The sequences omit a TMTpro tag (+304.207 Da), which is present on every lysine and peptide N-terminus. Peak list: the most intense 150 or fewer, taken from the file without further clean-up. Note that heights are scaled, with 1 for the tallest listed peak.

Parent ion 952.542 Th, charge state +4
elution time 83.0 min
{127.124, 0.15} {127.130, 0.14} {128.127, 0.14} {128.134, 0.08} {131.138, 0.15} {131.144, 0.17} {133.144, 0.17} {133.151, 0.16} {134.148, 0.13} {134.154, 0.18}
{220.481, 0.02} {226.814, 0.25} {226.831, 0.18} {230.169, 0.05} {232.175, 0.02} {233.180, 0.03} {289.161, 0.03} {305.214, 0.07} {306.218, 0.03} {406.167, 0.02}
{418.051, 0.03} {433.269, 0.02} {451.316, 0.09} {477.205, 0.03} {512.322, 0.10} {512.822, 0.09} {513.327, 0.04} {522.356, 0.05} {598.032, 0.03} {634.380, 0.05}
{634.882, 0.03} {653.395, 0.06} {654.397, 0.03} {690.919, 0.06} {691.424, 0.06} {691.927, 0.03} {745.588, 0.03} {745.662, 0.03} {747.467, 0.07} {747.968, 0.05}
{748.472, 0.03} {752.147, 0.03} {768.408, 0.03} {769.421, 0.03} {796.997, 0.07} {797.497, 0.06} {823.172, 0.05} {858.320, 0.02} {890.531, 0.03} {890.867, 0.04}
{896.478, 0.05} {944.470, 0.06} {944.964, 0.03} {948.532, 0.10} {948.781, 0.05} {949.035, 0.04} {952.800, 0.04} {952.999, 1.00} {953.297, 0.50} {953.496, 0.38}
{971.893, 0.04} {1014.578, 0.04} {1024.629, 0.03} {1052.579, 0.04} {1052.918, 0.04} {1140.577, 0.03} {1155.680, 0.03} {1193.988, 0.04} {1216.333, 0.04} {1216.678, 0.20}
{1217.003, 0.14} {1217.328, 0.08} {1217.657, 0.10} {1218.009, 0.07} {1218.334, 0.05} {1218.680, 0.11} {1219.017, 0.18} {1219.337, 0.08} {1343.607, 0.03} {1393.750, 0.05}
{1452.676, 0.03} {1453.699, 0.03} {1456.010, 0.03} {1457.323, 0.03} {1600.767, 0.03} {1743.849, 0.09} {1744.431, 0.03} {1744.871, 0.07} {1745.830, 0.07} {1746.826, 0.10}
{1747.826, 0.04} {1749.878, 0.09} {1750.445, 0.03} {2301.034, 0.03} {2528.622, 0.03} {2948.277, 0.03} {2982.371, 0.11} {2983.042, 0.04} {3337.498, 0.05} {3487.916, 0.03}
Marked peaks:
reporter ion: 134.15
reporter ion: 131.14
reporter ion: 133.14
reporter ion: 133.15
reporter ion: 127.12
reporter ion: 131.14
reporter ion: 128.13
reporter ion: 127.13
reporter ion: 134.15
b4^2: 512.32
y1: 451.32
b4^2 M+1: 512.82
reporter ion: 128.13
b9^2: 797.00
b8^2: 747.47
whole tag: 305.21
b7^2 M+1: 691.42
b7^2: 690.92
b9^2 M+1: 797.50
y3: 653.40
y2: 522.36
y5: 896.48
b8^2 M+1: 747.97
b6^2: 634.38
b4^2 M+2: 513.33
y4: 768.41
b6^2 M+1: 634.88
b7^2 M+2: 691.93
y3 M+1: 654.40
b8^2 M+2: 748.47
whole tag M+1: 306.22
b1: 433.27
What it could be:
- QTGKPFLLVINKVDSDQDQDMAK - fairly confident, 90%
PTMs: only the fixed ones | Calculated mass: 3806.1394 Da | Matched intensity: 32% | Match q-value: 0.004 | Protein: GTPase Der (engA, Q6MLR3) | Species: Bdellovibrio bacteriovorus | Observed mass: 3806.139 Da

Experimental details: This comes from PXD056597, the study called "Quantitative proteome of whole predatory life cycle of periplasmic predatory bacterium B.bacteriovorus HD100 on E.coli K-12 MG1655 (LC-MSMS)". The origin of the sample is Bdellovibrio bacteriovorus HD100. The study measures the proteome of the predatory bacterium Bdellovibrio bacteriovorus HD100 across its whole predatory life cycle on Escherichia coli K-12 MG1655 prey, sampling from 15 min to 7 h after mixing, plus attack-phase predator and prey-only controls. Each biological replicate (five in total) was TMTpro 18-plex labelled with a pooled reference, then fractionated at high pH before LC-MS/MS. Experimental condition: strain: HD100 and K-12 MG1655; material: cell pellet; genotype: wild type; medium: Ca/HEPES buffer. enzyme=trypsin. Acquisition instrument: Orbitrap Fusion Lumos.